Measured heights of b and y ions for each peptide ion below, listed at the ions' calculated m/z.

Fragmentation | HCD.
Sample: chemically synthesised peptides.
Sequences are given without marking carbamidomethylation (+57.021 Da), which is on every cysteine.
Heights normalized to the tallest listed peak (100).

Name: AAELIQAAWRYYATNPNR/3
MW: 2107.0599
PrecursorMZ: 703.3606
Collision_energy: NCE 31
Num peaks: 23
143.081 28 b2
175.119 14 y1
272.124 40 b3
385.208 25 b4
386.215 10 y3
498.292 6 b5
500.258 4 y4
555.806 4 b10++
577.789 9 y9++
601.305 6 y5
626.351 3 b6
637.338 2 b11++
670.828 17 y10++
672.342 10 y6
706.347 25 y11++
741.865 44 y12++
805.895 100 y13++
835.406 8 y7
862.437 79 y14++
910.460 7 b16++
918.979 35 y15++
983.500 27 y16++
998.469 7 y8

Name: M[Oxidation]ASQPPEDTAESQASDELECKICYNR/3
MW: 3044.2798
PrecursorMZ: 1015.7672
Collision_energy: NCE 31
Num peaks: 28
175.119 2 y1
219.080 48 b2
289.162 2 y2
306.112 8 b3
434.170 11 b4
452.225 3 y3
612.256 11 y4
628.300 2 y9++
692.821 3 y10++
725.340 8 y5
829.369 2 y13++
853.435 2 y6
936.914 4 y15++
1001.436 3 y16++
1013.466 8 y7
1036.954 2 y17++
1087.478 7 y18++
1142.508 8 y8
1144.992 4 y19++
1209.513 3 y20++
1255.592 4 y9
1258.039 20 y21++
1297.538 8 b23++
1306.566 100 y22++
1384.635 7 y10
1499.662 4 y11
1586.694 5 y12
1657.731 3 y13

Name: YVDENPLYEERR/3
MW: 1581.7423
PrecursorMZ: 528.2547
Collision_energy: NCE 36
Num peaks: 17
166.114 1 y2++
175.119 32 y1
230.635 2 y3++
263.139 7 b2
331.220 17 y2
376.688 2 y5++
460.263 8 y3
481.756 51 y7++
538.778 34 y8++
589.305 3 y4
603.299 58 y9++
660.813 100 y10++
710.347 40 y11++
752.369 10 y5
831.388 1 b7
865.453 4 y6
962.505 6 y7

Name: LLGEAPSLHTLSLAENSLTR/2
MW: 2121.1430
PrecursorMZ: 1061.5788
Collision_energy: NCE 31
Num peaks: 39
175.119 15 y1
227.175 20 b2
276.167 5 y2
284.197 9 b3
389.251 3 y3
413.239 12 b4
476.283 7 y4
484.277 12 b5
581.329 3 b6
590.326 19 y5
668.361 6 b7
671.360 21 y12++
719.368 13 y6
727.902 4 y13++
771.418 3 y14++
781.445 8 b8
790.405 29 y7
819.944 100 y15++
855.463 46 y16++
903.489 20 y8
918.504 21 b9
919.984 4 y17++
948.495 34 y18++
990.521 60 y9
1005.037 11 y19++
1019.552 12 b10
1103.605 45 y10
1132.636 8 b11
1204.653 75 y11
1219.668 5 b12
1332.752 2 b13
1341.712 78 y12
1403.789 3 b14
1454.796 12 y13
1532.832 3 b15
1541.828 14 y14
1638.881 70 y15
1709.918 7 y16
1895.982 3 y18

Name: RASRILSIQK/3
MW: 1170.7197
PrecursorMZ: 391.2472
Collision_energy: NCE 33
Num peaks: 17
147.113 15 y1
228.146 1 b2
236.143 11 b4++
275.171 2 y2
292.685 3 b5++
315.178 2 b3
349.227 12 b6++
388.255 1 y3
392.743 100 b7++
449.285 34 b8++
471.279 1 b4
475.287 2 y4
513.314 24 b9++
588.372 1 y5
697.447 2 b6
784.479 3 b7
897.563 2 b8

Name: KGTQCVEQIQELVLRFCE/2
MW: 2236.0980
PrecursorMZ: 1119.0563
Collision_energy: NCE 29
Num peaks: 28
186.124 6 b2
287.171 15 b3
308.091 14 y2
415.230 14 b4
455.159 11 y3
575.261 26 b5
611.261 60 y4
651.311 16 b11++
674.329 56 b6
724.345 82 y5
803.372 53 b7
823.413 65 y6
891.980 65 b15++
931.430 37 b8
936.497 65 y7
965.514 44 b16++
1026.498 10 y16++
1044.514 56 b9
1045.530 61 b17++
1055.009 41 y17++
1065.540 49 y8
1172.573 18 b10
1193.598 100 y9
1301.615 20 b11
1306.682 51 y10
1414.699 11 b12
1434.741 27 y11
1563.784 16 y12

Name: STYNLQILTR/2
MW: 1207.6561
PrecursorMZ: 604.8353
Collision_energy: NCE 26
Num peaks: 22
175.119 12 y1
189.087 33 b2
276.167 33 y2
315.700 1 y5++
352.150 5 b3
372.242 3 y6++
389.251 47 y3
429.264 2 y7++
466.193 18 b4
502.335 52 y4
510.795 50 y8++
561.319 4 y9++
579.277 20 b5
630.393 100 y5
707.336 5 b6
743.477 54 y6
820.420 4 b7
857.520 65 y7
933.504 2 b8
1020.584 44 y8
1034.552 1 b9
1121.631 1 y9

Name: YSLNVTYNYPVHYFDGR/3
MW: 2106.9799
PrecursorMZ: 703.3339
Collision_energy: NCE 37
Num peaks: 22
175.119 7 y1
232.140 76 y2
251.103 21 b2
347.167 6 y3
364.187 2 b3
397.683 19 y6++
447.217 1 y7++
478.230 7 b4
494.236 17 y4
495.743 15 y8++
577.275 8 y9++
634.296 2 y10++
657.299 33 y5
715.828 5 y11++
766.352 3 y12++
794.358 33 y6
893.426 13 y7
990.479 100 y8
1153.542 15 y9
1267.585 17 y10
1430.649 8 y11
1531.696 5 y12

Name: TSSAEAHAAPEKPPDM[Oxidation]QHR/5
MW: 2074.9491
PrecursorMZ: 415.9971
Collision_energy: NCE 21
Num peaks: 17
189.087 39 b2
299.473 29 y7+++
312.178 4 y2
400.179 19 y6++
417.536 26 y10+++
448.706 69 y7++
497.235 7 b15+++
510.581 16 y13+++
512.753 5 y8++
534.260 26 y14+++
577.274 90 y15+++
577.275 90 y9++
600.953 100 y16+++
625.801 40 y10++
629.964 25 y17+++
661.320 8 y11++
696.838 8 y12++

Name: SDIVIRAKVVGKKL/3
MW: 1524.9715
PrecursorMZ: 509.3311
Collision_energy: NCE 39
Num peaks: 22
132.102 23 y1
203.066 66 b2
260.197 100 y2
272.694 2 y5++
316.150 29 b3
388.292 8 y3
415.219 6 b4
445.313 24 y4
491.806 7 b9++
499.845 14 y9++
544.382 21 y5
556.387 33 y10++
605.922 74 y11++
633.898 3 b12++
643.450 7 y6
662.464 21 y12++
684.404 5 b6
719.977 7 y13++
842.582 3 y8
883.536 16 b8
982.604 3 b9
1138.694 3 b11

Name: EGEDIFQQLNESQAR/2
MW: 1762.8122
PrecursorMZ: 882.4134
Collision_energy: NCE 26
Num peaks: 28
175.119 7 y1
187.071 3 b2
246.156 11 y2
316.114 5 b3
374.215 6 y3
431.141 26 b4
461.247 24 y4
473.241 1 y8++
537.270 1 y9++
544.225 17 b5
590.289 16 y5
610.805 5 y10++
691.293 8 b6
704.332 52 y6
724.860 1 y12++
789.381 1 y13++
817.416 47 y7
819.352 9 b7
945.475 62 y8
947.411 7 b8
1060.495 6 b9
1073.533 70 y9
1174.537 1 b10
1220.602 100 y10
1303.580 3 b11
1333.686 9 y11
1448.713 7 y12
1589.708 1 b14

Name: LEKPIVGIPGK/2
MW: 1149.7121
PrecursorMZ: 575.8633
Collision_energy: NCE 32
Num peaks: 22
147.113 9 y1
204.134 12 y2
243.134 13 b2
301.187 100 y3
371.229 3 b3
390.753 8 y8++
414.271 3 y4
454.800 34 y9++
468.282 2 b4
471.293 10 y5
519.321 2 y10++
570.361 10 y6
581.366 1 b5
680.434 3 b6
683.445 4 y7
737.456 5 b7
780.498 71 y8
850.540 12 b8
908.593 10 y9
947.592 1 b9
1004.614 1 b10
1037.635 2 y10

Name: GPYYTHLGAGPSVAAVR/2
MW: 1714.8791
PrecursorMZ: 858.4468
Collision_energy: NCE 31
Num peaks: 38
155.081 8 b2
175.119 7 y1
274.187 2 y2
318.145 14 b3
345.224 3 y3
416.262 4 y4
481.208 3 b4
499.293 1 y11++
509.243 1 b10++
515.330 1 y5
567.823 18 y12++
582.256 4 b5
602.362 1 y6
618.346 8 y13++
686.338 1 b14++
699.415 9 y7
699.878 10 y14++
719.315 14 b6
721.857 1 b15++
756.436 25 y8
781.410 2 y15++
827.473 14 y9
829.936 3 y16++
832.399 22 b7
884.495 100 y10
889.420 5 b8
960.457 8 b9
997.579 47 y11
1017.479 3 b10
1134.638 33 y12
1201.564 1 b12
1235.686 21 y13
1300.632 1 b13
1371.669 1 b14
1398.749 6 y14
1442.706 1 b15
1541.775 1 b16
1561.812 4 y15